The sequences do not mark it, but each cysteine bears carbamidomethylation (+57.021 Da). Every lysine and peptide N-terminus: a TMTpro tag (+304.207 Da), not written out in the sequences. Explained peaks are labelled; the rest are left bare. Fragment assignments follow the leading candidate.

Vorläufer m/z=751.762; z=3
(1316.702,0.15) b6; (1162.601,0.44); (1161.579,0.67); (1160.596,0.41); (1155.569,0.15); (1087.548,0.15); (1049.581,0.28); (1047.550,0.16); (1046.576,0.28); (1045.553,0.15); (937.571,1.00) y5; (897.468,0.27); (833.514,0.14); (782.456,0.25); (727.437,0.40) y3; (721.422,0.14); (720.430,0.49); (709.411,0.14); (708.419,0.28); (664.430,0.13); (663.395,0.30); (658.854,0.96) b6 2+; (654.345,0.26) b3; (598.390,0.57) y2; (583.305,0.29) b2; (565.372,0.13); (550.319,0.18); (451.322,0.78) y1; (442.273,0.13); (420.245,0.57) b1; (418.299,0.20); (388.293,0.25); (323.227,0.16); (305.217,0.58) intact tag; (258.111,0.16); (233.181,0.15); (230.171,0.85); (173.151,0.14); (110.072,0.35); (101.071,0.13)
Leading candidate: DYAKDDPLEFK
Assignment confidence: very strong, 99%
Mods: only the fixed ones
Share of listed intensity explained: 42%
Bond coverage: 7 of 10
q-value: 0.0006
Source protein: Integrin alpha-V (Itgav, P43406)
Species: Mus musculus
Precursor neutral mass: 2252.264 Da

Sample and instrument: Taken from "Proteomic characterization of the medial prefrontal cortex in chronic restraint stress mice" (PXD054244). Organism: Mus musculus. Conditions of this sample: material: medial prefrontal cortex. Protease for the digest: trypsin. The mass spectrometer was Orbitrap Fusion Lumos.